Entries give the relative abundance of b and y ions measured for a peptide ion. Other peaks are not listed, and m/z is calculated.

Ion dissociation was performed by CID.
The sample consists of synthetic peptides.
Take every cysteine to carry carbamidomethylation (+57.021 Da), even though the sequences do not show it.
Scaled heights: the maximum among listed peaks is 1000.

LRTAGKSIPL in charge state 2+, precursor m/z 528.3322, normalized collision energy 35
229.155 (480) "y2"
314.200 (20) "b6^2+"
342.239 (10) "y3"
371.240 (10) "b3"
414.259 (80) "b8^2+"
429.271 (10) "y4"
462.785 (90) "b9^2+"
471.790 (60) "y9^2+"
499.299 (30) "b5"
627.394 (80) "b6"
714.426 (20) "b7"
827.510 (1000) "b8"

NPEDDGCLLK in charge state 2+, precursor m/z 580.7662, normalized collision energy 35
212.103 (41) "b2"
260.197 (55) "y2"
341.146 (41) "b3"
373.281 (55) "y3"
456.173 (55) "b4"
475.218 (27) "y8^2+"
523.745 (1000) "y9^2+"
533.312 (96) "y4"
590.333 (110) "y5"
628.221 (14) "b6"
705.360 (110) "y6"
788.252 (14) "b7"
820.387 (274) "y7"
901.336 (27) "b8"
949.430 (137) "y8"
1014.420 (68) "b9"

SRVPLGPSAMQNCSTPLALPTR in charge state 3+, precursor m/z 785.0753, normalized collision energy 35
244.140 (20) "b2"
343.209 (50) "b3"
373.219 (260) "y3"
384.242 (90) "y7^2+"
433.248 (20) "b9^2+"
434.766 (40) "y8^2+"
440.262 (10) "b4"
478.282 (10) "y9^2+"
486.303 (180) "y4"
498.768 (30) "b10^2+"
553.346 (110) "b5"
557.341 (130) "y5"
558.298 (40) "y10^2+"
562.798 (50) "b11^2+"
610.367 (90) "b6"
615.319 (50) "y11^2+"
619.819 (60) "b12^2+"
670.425 (80) "y6"
679.348 (50) "y12^2+"
699.834 (170) "b13^2+"
707.420 (40) "b7"
743.350 (160) "b14^2+"
744.869 (100) "y13^2+"
767.477 (1000) "y7"
793.874 (40) "b15^2+"
794.452 (90) "b8"
823.903 (20) "y15^2+"
842.401 (30) "b16^2+"
865.489 (80) "b9"
868.525 (110) "y8"
872.429 (70) "y16^2+"
898.943 (110) "b17^2+"
900.940 (140) "y17^2+"
934.461 (320) "b18^2+"
955.557 (150) "y9"
957.482 (30) "y18^2+"
991.003 (630) "b19^2+"
996.530 (70) "b10"
1006.009 (90) "y19^2+"
1039.530 (40) "b20^2+"
1055.543 (100) "y20^2+"
1090.054 (30) "b21^2+"
1115.588 (70) "y10"
1124.588 (40) "b11"
1229.631 (40) "y11"
1238.631 (20) "b12"
1357.689 (10) "y12"
1586.741 (30) "b15"

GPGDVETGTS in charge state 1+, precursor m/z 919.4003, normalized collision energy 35
327.130 (259) "b4"
426.198 (333) "b5"
494.209 (185) "y5"
555.241 (629) "b6"
593.278 (185) "y6"
656.289 (629) "b7"
713.310 (593) "b8"
814.358 (1000) "b9"
862.379 (185) "y9"

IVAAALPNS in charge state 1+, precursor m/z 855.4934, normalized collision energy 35
317.146 (80) "y3"
355.234 (40) "b4"
426.271 (280) "b5"
430.230 (70) "y4"
501.267 (40) "y5"
539.355 (1000) "b6"
572.304 (30) "y6"
636.408 (20) "b7"
643.341 (60) "y7"
750.451 (150) "b8"

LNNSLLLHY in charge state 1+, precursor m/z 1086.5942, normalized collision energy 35
319.140 (60) "y2"
429.209 (10) "b4"
432.224 (110) "y3"
542.293 (50) "b5"
545.308 (110) "y4"
655.377 (90) "b6"
658.392 (40) "y5"
745.424 (50) "y6"
768.461 (80) "b7"
859.467 (90) "y7"
905.520 (1000) "b8"
973.510 (20) "y8"

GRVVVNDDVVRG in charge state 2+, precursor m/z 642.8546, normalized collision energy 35
214.130 (60) "b2"
232.140 (20) "y2"
313.198 (70) "b3"
331.209 (30) "y3"
370.706 (20) "b7^2+"
412.267 (70) "b4"
428.220 (40) "b8^2+"
430.277 (890) "y4"
437.225 (50) "y8^2+"
477.754 (30) "b9^2+"
511.335 (180) "b5"
527.288 (60) "b10^2+"
545.304 (1000) "y5"
605.339 (550) "b11^2+"
614.344 (230) "y11^2+"
625.378 (820) "b6"
660.331 (70) "y6"
740.405 (800) "b7"
774.374 (160) "y7"
855.432 (980) "b8"
873.442 (240) "y8"
954.500 (170) "b9"
972.511 (150) "y9"
1053.569 (130) "b10"
1071.579 (290) "y10"

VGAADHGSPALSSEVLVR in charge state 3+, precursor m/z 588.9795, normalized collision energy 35
175.119 (88) "y1"
228.134 (59) "b3"
243.674 (118) "y4^2+"
274.187 (427) "y2"
276.132 (44) "b6^2+"
299.171 (29) "b4"
308.195 (59) "y5^2+"
348.159 (29) "b8^2+"
351.711 (29) "y6^2+"
387.271 (765) "y3"
395.227 (265) "y7^2+"
396.685 (250) "b9^2+"
414.198 (118) "b5"
432.204 (206) "b10^2+"
451.769 (235) "y8^2+"
486.340 (868) "y4"
487.287 (485) "y9^2+"
488.746 (985) "b11^2+"
532.262 (941) "b12^2+"
535.814 (471) "y10^2+"
551.257 (235) "b6"
575.778 (309) "b13^2+"
579.330 (897) "y11^2+"
607.841 (59) "y12^2+"
608.279 (44) "b7"
615.382 (603) "y5"
640.299 (838) "b14^2+"
676.370 (59) "y13^2+"
689.833 (809) "b15^2+"
695.311 (294) "b8"
702.414 (603) "y6"
733.884 (88) "y14^2+"
746.376 (868) "b16^2+"
769.402 (118) "y15^2+"
789.446 (1000) "y7"
792.363 (279) "b9"
795.910 (397) "b17^2+"
804.921 (74) "y16^2+"
833.431 (147) "y17^2+"
863.401 (338) "b10"
902.531 (103) "y8"
973.568 (132) "y9"
976.485 (221) "b11"
1063.517 (103) "b12"
1070.620 (15) "y10"
1279.591 (29) "b14"

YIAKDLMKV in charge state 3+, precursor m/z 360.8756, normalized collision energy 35
118.086 (10) "y1"
246.181 (10) "y2"
277.155 (110) "b2"
296.160 (20) "b5^2+"
352.703 (30) "b6^2+"
377.222 (20) "y3"
402.736 (1000) "y7^2+"
459.278 (190) "y8^2+"
482.270 (20) "b8^2+"
490.306 (20) "y4"
605.333 (20) "y5"

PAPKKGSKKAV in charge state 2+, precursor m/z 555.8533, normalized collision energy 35
169.097 (40) "b2"
317.218 (60) "y3"
397.748 (30) "b8^2+"
423.282 (30) "y8^2+"
445.313 (180) "y4"
461.795 (220) "b9^2+"
471.808 (1000) "y9^2+"
497.314 (310) "b10^2+"
507.327 (190) "y10^2+"
522.340 (90) "b5"
532.345 (120) "y5"
589.367 (90) "y6"
666.393 (160) "b7"
717.462 (100) "y7"
794.488 (60) "b8"
845.557 (20) "y8"
922.583 (30) "b9"
942.609 (90) "y9"

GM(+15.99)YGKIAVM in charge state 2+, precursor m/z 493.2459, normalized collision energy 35
150.058 (190) "y1"
205.064 (130) "b2"
249.127 (170) "y2"
320.164 (20) "y3"
368.127 (120) "b3"
369.186 (100) "b7^2+"
418.720 (470) "b8^2+"
425.149 (30) "b4"
433.248 (60) "y4"
464.735 (40) "y8^2+"
553.244 (70) "b5"
561.343 (20) "y5"
618.364 (210) "y6"
666.328 (60) "b6"
737.365 (360) "b7"
781.428 (440) "y7"
836.433 (1000) "b8"